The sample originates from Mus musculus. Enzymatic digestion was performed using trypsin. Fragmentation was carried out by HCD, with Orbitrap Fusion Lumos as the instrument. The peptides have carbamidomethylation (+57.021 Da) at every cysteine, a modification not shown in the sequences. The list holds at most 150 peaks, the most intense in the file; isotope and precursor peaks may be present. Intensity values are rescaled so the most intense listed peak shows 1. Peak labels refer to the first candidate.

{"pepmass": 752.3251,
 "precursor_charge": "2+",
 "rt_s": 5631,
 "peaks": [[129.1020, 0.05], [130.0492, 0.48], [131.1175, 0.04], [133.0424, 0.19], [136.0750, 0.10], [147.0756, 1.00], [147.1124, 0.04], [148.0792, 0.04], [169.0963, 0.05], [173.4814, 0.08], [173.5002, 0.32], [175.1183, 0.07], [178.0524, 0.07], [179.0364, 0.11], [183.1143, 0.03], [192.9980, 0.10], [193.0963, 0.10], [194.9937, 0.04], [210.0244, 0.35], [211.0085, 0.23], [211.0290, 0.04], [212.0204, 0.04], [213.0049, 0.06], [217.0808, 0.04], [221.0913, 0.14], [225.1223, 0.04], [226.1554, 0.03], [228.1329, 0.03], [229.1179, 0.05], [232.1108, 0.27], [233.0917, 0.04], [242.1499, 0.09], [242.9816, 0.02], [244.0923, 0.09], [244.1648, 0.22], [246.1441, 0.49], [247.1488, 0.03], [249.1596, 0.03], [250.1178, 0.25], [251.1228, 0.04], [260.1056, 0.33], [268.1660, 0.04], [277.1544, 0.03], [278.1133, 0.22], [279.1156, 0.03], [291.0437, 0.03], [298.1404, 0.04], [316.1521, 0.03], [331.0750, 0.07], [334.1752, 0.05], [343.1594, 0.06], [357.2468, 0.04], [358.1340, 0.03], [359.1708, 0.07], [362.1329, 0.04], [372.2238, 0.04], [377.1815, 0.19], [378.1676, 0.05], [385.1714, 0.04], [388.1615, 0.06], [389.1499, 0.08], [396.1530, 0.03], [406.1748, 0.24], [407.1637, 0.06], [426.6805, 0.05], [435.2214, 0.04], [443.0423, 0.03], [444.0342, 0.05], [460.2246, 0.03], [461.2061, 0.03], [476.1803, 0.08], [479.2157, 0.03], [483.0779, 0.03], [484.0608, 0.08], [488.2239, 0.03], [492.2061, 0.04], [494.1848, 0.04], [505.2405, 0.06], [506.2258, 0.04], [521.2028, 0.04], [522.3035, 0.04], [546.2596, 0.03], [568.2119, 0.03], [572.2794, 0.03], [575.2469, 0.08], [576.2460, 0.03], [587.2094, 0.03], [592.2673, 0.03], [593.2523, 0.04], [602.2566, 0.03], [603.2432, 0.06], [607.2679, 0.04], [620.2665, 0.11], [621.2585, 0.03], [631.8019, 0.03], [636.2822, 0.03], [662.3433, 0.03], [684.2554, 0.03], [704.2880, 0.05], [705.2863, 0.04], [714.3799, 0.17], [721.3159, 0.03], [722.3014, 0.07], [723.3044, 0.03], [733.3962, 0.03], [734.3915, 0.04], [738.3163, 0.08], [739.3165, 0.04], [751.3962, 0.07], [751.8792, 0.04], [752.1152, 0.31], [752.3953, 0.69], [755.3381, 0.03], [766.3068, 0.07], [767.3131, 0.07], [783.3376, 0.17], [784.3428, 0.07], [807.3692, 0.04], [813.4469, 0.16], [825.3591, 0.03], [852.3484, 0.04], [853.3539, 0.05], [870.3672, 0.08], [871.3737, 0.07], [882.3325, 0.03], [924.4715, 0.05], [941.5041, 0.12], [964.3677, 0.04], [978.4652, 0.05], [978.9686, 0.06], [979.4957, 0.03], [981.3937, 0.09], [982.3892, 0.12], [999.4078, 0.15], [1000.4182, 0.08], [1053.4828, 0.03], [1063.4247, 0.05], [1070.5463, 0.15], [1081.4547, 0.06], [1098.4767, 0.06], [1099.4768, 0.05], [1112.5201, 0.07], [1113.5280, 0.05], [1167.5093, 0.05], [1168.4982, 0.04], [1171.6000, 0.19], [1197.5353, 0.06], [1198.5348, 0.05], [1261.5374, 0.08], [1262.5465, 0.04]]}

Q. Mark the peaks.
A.
y1+: 147.0756
y2+: 246.1441
y3+: 406.1748
y4+: 505.2405
y6+: 721.3159
b2+: 278.1133
b3+: 377.1815
b4+: 492.2061
b5+: 620.2665
b6+: 783.3376
b7+: 870.3672
b8+: 999.4078
b9+: 1098.4767
y1-NH3+: 130.0492
y2-H2O+: 228.1329
y2-NH3+: 229.1179
y3-H2O+: 388.1615
y3-NH3+: 389.1499
y4-NH3+: 488.2239
y6-NH3+: 704.2880
b2-H2O+: 260.1056
b3-H2O+: 359.1708
b5-H2O+: 602.2566
b5-NH3+: 603.2432
b6-NH3+: 766.3068
b7-H2O+: 852.3484
b8-H2O+: 981.3937
b8-NH3+: 982.3892
b9-NH3+: 1081.4547
a2+: 250.1178
a5+: 592.2673
a6+: 755.3381
int(SE): 217.0808
int(DQ): 244.0923
int(SEV-H2O): 298.1404
int(SEV): 316.1521
int(VDQ): 343.1594
int(YVD): 378.1676
int(SEVC): 476.1803
int(YSEV): 479.2157
int(DQYS): 494.1848
int(YVDQ): 506.2258
imm. C(cam): 133.0424
imm. Y: 136.0750
y1+ 13C: 148.0792
y2+ 13C: 247.1488
a2+ 13C: 251.1228
b2+ 13C: 279.1156
y6-NH3+ 13C: 705.2863
b6-NH3+ 13C: 767.3131
b6+ 13C: 784.3428
b7+ 13C: 871.3737
b8+ 13C: 1000.4182
b9+ 13C: 1099.4768

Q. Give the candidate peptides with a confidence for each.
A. NYVDQYSEVCVQ
P(correct): 99%

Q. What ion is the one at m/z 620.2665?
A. m/z 620.2665 corresponds to b5+, i.e. the first 5 residues (NYVDQ), charge 1+.